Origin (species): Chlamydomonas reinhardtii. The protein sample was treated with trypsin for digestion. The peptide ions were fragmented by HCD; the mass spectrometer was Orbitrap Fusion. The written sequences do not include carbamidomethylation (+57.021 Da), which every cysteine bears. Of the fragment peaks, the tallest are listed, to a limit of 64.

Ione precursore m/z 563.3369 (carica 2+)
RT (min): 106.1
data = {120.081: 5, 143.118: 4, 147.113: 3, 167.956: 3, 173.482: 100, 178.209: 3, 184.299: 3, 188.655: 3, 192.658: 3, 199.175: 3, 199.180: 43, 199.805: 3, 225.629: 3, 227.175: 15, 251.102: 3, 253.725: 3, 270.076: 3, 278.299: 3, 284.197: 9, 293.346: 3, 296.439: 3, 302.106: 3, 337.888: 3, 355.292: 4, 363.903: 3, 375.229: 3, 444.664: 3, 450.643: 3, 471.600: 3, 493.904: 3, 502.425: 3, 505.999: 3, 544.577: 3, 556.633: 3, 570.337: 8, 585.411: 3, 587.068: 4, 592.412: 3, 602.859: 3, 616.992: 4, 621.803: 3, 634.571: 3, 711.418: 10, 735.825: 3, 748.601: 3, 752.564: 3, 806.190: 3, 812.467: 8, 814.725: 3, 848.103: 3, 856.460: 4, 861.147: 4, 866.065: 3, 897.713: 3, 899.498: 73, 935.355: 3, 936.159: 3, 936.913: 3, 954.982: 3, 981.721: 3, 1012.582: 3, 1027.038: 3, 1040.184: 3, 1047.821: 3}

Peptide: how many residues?
Number of residues: 9.

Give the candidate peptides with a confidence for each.
1. LISTFYLLR | 0.90

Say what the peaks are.
711.418 y5, 812.467 y6, 899.498 y7, 1012.582 y8, 227.175 b2, 199.180 a2, 120.081 Imm-F

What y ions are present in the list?
y5, y6, y7 and y8.

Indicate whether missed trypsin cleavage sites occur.
No.

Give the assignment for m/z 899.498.
The signal at m/z 899.498 corresponds to y7, namely the last 7 residues (STFYLLR), charge 1+.

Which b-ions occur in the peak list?
b2.